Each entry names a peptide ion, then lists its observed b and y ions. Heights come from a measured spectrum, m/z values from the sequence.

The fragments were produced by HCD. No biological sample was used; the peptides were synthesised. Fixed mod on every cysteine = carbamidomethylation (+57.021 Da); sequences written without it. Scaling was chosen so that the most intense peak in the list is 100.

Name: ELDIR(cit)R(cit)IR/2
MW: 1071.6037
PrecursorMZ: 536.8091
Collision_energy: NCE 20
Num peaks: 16
175.119 69 y1
243.134 38 b2
288.203 51 y2
301.690 3 y4^2
358.161 26 b3
358.232 22 y5^2
415.746 31 y6^2
445.288 85 y3
471.245 16 b4
472.288 8 y7^2
602.373 100 y4
628.330 5 b5
715.457 23 y5
785.415 2 b6
830.484 68 y6
898.499 5 b7

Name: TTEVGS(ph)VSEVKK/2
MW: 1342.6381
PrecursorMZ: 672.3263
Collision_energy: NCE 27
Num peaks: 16
147.113 19 y1
203.103 48 b2
275.208 14 y2
332.145 74 b3
374.276 9 y3
431.214 27 b4
457.223 4 y8^2
488.235 6 b5
503.319 6 y4
506.757 13 y9^2
571.279 21 y10^2
621.802 17 y11^2
856.418 15 y7
913.439 100 y8
1012.507 43 y9
1141.550 23 y10

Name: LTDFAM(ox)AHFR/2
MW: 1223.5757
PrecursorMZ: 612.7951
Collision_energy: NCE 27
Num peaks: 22
175.119 18 y1
215.139 45 b2
322.187 32 y2
330.166 38 b3
339.163 5 y5^2
374.682 11 y6^2
448.216 52 y7^2
459.246 30 y3
477.234 7 b4
505.729 75 y8^2
530.283 41 y4
548.271 7 b5
556.253 100 y9^2
677.319 45 y5
695.307 4 b6
748.356 68 y6
766.344 4 b7
895.424 36 y7
903.403 9 b8
1010.451 80 y8
1050.471 5 b9
1111.499 18 y9

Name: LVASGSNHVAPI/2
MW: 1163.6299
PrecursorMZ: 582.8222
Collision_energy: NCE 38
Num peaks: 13
213.160 75 b2
229.155 100 y2
284.197 8 b3
300.192 7 y3
371.229 1 b4
536.319 3 y5
629.325 1 b7
766.384 11 b8
794.416 2 y8
865.453 7 b9
881.448 4 y9
936.490 5 b10
952.485 9 y10

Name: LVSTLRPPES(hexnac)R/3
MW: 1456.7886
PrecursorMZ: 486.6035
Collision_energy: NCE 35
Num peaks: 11
175.119 5 y1
213.160 10 b2
394.693 2 y5^2
465.230 12 y2
472.743 1 y6^2
529.285 3 y7^2
579.809 5 y8^2
623.325 100 y9^2
672.859 20 y10^2
691.326 1 y4
788.378 17 y5

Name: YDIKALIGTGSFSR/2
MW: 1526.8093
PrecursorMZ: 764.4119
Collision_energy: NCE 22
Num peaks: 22
175.119 2 y1
279.098 4 b2
392.182 8 b3
409.219 2 y3
496.251 2 y4
520.277 8 b4
553.273 8 y5
568.825 24 y11^2
591.314 18 b5
625.367 100 y12^2
654.321 10 y6
682.880 3 y13^2
704.398 22 b6
711.342 58 y7
817.482 34 b7
824.426 30 y8
874.503 5 b8
937.510 23 y9
975.551 4 b9
1008.547 32 y10
1032.572 2 b10
1136.642 4 y11

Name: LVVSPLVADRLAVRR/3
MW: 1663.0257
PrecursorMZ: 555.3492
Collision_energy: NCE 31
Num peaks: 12
175.119 32 y1
213.160 79 b2
312.228 9 b3
385.759 20 y6^2
399.260 4 b4
478.791 2 y8^2
528.325 4 y9^2
584.867 3 y10^2
633.394 39 y11^2
676.910 50 y12^2
726.444 100 y13^2
775.978 10 y14^2

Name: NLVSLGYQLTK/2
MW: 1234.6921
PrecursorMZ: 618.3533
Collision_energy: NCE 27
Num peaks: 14
147.113 3 y1
228.134 59 b2
248.160 5 y2
327.203 42 b3
361.245 4 y3
411.740 1 y7^2
414.235 5 b4
489.303 4 y4
504.790 2 y9^2
652.366 6 y5
709.388 38 y6
822.472 17 y7
909.504 100 y8
1008.572 68 y9

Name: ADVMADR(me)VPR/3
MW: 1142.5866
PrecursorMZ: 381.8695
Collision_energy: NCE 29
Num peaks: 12
175.119 9 y1
187.071 18 b2
271.182 39 y4^2
272.172 9 y2
286.140 3 b3
328.696 4 y5^2
364.214 30 y6^2
371.240 5 y3
429.734 88 y7^2
479.269 100 y8^2
488.217 1 b5
536.782 60 y9^2

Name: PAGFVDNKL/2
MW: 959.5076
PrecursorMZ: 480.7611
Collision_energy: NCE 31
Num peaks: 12
132.102 65 y1
169.097 76 b2
226.119 100 b3
260.197 27 y2
373.187 46 b4
374.240 30 y3
472.255 41 b5
489.267 25 y4
587.282 29 b6
588.335 21 y5
792.425 53 y7
863.462 54 y8

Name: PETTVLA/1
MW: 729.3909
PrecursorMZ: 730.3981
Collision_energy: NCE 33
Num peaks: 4
227.103 63 b2
328.150 100 b3
429.198 72 b4
528.266 37 b5